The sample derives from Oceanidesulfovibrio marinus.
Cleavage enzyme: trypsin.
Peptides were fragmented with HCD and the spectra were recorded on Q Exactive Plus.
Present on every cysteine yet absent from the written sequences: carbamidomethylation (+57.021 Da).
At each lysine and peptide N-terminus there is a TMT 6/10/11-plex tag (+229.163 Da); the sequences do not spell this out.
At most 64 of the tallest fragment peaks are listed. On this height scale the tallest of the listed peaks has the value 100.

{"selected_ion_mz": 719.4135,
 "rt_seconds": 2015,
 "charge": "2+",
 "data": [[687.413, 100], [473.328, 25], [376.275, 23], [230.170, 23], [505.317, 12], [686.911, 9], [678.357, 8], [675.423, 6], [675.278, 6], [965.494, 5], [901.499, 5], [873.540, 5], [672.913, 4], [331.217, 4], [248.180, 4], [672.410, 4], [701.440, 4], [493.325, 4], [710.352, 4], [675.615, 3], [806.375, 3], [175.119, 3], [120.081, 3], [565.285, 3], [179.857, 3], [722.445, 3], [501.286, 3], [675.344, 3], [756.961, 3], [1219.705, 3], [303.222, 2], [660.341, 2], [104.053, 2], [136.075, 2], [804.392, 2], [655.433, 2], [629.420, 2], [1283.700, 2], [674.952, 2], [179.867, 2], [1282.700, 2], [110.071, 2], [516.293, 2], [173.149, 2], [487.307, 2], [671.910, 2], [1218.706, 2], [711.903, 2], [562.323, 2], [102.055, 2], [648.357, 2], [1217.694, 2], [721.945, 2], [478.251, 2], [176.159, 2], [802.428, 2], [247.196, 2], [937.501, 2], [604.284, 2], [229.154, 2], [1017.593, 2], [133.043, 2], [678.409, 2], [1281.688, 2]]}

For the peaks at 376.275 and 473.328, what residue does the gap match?
Gap 97.053: proline (P), residue mass 97.053.

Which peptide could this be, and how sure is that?
TM(ox)SPFGVPK, 99%

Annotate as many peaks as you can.
y(1)+ (376.275) | y(2)+ (473.328) | y(4)+ (629.420) | y(6)+ (873.540) | b(1)+ (331.217) | b(2)+ (478.251) | b(3)+ (565.285) | b(7)+ (965.494) | b(3)-CH4SO+ (501.286) | b(6)-CH4SO+ (802.428) | b(7)-CH4SO+ (901.499) | a(1)+ (303.222) | a(7)+ (937.501) | parent-CH4SO++ (687.413) | imm(M) (104.053) | imm(F) (120.081) | tag ion (230.170)

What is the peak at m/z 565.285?
The peak at m/z 565.285 is assigned to b(3)+, which represents the first 3 residues (TMS), charge 1+.

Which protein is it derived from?
(Fe-S)-binding protein (E8L03_01895, A0ABX6NAZ3), residues 18 to 26; it is shared, with other genes numbering 1.